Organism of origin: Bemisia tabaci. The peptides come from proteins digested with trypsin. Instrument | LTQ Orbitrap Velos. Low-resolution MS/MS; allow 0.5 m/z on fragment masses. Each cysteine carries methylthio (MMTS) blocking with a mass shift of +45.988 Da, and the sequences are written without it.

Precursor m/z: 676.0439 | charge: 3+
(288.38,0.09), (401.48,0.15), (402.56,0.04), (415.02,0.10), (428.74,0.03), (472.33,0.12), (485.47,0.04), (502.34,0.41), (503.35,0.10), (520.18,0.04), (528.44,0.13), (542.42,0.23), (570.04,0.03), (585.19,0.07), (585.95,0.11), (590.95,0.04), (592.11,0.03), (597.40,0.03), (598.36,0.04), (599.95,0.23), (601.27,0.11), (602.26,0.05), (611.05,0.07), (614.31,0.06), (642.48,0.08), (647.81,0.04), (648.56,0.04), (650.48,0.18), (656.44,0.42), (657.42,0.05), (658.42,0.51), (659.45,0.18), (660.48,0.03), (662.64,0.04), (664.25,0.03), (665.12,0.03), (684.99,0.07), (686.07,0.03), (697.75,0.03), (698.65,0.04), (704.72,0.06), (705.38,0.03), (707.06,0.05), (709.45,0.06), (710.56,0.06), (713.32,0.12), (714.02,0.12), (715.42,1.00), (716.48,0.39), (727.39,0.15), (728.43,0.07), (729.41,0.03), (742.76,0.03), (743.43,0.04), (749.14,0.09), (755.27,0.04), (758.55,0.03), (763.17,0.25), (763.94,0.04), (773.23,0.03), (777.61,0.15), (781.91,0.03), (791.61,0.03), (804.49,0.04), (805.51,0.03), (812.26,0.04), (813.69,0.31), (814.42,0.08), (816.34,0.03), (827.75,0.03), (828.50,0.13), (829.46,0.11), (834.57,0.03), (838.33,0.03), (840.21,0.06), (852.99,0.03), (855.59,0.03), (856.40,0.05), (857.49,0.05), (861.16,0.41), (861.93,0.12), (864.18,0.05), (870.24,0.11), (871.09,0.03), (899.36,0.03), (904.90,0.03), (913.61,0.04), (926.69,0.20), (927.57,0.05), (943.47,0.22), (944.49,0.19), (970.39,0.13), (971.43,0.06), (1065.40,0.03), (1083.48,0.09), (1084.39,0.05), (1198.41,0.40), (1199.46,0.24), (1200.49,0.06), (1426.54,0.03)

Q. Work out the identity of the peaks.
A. [(715.42, "y7"), (658.42, "y6"), (656.44, "b12++"), (861.16, "b17-H2O++"), (502.34, "y4"), (716.48, "y7 isotope"), (813.69, "b16++"), (763.17, "b15++"), (542.42, "b10++"), (599.95, "b11++"), (943.47, "y9"), (926.69, "b18++"), (650.48, "y12++"), (659.45, "y6 isotope"), (727.39, "b7"), (828.50, "y8"), (970.39, "b9"), (713.32, "b14++"), (472.33, "y9++"), (870.24, "b17++"), (601.27, "y5"), (585.95, "y11++"), (415.02, "y8++"), (503.35, "y4 isotope"), (1083.48, "b10"), (728.43, "b7 isotope"), (614.31, "b6"), (709.45, "b7-H2O"), (971.43, "b9 isotope"), (602.26, "y5 isotope"), (707.06, "y13++"), (856.40, "b8"), (1084.39, "b10 isotope"), (913.61, "y17++")]

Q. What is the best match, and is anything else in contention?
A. VTVENAIENIDIGGVTLLR (prob. 99%)

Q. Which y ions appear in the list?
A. y4, y5, y6, y7, y8, y9, y11, y12, y13 and y17.

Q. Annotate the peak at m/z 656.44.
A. m/z 656.44: b12++, the first 12 residues (VTVENAIENIDI), charge 2+.

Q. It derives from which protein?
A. Bifunctional purine biosynthesis protein ATIC (BEMITA_LOCUS14135, A0A9P0APQ9), residues 116 to 134.